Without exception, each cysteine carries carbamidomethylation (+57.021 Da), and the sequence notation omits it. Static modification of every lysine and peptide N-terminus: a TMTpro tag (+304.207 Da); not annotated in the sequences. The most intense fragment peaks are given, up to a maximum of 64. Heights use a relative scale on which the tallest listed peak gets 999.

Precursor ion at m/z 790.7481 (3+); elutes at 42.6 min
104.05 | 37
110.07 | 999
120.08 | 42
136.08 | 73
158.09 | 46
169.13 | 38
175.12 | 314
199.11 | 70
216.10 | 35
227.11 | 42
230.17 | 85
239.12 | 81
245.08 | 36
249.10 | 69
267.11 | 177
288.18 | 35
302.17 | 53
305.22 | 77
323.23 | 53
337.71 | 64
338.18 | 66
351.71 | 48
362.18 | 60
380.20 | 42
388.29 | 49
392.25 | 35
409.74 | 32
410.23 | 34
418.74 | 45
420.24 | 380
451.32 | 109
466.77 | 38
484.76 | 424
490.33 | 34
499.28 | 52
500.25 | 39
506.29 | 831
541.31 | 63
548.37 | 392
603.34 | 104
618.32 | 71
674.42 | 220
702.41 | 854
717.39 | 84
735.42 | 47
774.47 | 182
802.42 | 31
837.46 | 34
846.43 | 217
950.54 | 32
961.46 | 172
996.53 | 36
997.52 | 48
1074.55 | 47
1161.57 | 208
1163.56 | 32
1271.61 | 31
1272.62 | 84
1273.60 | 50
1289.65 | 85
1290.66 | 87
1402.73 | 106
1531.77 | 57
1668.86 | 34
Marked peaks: 175.12 [y1 +R] | 618.32 [y5] | 717.39 [y6 +V] | 846.43 [y7 +E] | 961.46 [y8 +D] | 1074.55 [y9 +L] | 1161.57 [y10 +S] | 1289.65 [y11 +Q] | 1402.73 [y12 +I] | 1531.77 [y13 +E] | 392.25 [b1 +S] | 506.29 [b2 +N] | 603.34 [b3 +P] | 702.41 [b4 +V] | 420.24 [b5^2 +H] | 484.76 [b6^2 +E] | 541.31 [b7^2 +I] | 158.09 [y1-NH3] | 500.25 [y4-NH3] | 1272.62 [y11-NH3] | 674.42 [a4] | 216.10 [internal QS] | 239.12 [internal HE-CO] | 245.08 [internal DE] | 249.10 [internal HE-H2O] | 267.11 [internal HE] | 362.18 [internal HEI-H2O] | 380.20 [internal HEI] | 110.07 [immonium H] | 305.22 [tag ion] | 1290.66 [y11 13C]
Shortlist: {"SNPVHEIQSLDEVTNLDR": 0.99}
Calculated monoisotopic mass: 2369.2148 Da; Precursor mass error: +3.3 ppm; Explained intensity: 75%; Bond coverage: 14 of 17; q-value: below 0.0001; Protein match: Endoplasmic reticulum resident protein 44 (Erp44, Q9D1Q6); Residues: 141-158

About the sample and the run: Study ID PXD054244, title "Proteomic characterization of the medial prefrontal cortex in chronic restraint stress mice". Organism(s): Mus musculus. Conditions of this sample: material: medial prefrontal cortex. Digest: trypsin. MS instrument: Orbitrap Fusion Lumos.